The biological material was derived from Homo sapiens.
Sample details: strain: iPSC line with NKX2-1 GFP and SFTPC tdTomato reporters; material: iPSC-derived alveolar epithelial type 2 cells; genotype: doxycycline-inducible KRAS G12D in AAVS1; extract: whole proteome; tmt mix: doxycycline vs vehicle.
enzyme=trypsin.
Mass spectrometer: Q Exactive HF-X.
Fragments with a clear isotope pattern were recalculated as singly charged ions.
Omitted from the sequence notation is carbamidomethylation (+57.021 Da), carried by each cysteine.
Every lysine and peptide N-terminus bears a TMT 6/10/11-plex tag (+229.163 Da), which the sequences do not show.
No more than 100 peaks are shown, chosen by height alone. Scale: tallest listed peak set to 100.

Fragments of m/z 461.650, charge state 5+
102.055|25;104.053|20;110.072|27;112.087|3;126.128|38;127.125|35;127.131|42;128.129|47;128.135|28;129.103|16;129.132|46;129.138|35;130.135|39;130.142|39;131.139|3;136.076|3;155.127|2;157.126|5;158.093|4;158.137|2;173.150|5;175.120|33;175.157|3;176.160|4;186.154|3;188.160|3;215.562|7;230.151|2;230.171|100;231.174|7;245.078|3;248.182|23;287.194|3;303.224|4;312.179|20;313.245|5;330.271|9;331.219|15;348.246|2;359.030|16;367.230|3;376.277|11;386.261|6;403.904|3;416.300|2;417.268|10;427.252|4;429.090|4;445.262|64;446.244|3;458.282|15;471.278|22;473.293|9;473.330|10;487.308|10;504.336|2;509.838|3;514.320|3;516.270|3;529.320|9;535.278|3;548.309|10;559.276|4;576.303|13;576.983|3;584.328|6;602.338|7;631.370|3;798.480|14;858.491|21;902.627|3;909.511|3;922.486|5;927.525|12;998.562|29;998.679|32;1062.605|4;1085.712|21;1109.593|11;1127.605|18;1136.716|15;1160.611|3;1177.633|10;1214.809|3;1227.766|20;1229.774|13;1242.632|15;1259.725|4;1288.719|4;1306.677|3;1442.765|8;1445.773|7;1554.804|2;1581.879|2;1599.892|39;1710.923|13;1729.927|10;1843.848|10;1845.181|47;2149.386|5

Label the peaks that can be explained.
- E immonium, 102.055
- M immonium, 104.053
- H immonium, 110.072
- R-NH3 immonium, 112.087
- reporter ion, 126.128
- reporter ion, 127.125
- reporter ion, 127.131
- reporter ion, 128.129
- reporter ion, 128.135
- reporter ion, 129.132
- reporter ion, 129.138
- reporter ion, 130.135
- reporter ion, 130.142
- reporter ion, 131.139
- y1-NH3, 158.093
- y1, 175.120
- tag ion, 230.171
- tag ion iso1, 231.174
- a1, 303.224
- y2, 312.179
- b1, 331.219
- a2, 417.268
- b2-H2O, 427.252
- b2, 445.262
- a3, 548.309
- b3-NH3, 559.276
- b3, 576.303
- y10^3+, 576.983
- int EKD-H2O, 584.328
- int EKD, 602.338
- y4, 798.480
- y5-H2O, 909.511
- y5, 927.525
- y6, 998.562
- b5, 1062.605
- y7-H2O, 1109.593
- y7, 1127.605
- b6-NH3, 1160.611
- b6, 1177.633
- y8, 1242.632
- b7, 1306.677
- y9-H2O, 1581.879
- y9, 1599.892
- y10-H2O, 1710.923

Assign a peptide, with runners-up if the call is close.
TNMEKDEAEKEHR [99%]

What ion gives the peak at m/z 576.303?
The ion observed at m/z 576.303 is b3. It represents the first 3 residues (TNM), charge 1+.

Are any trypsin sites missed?
Yes, 2; the enzyme did not cut after K5 and K10.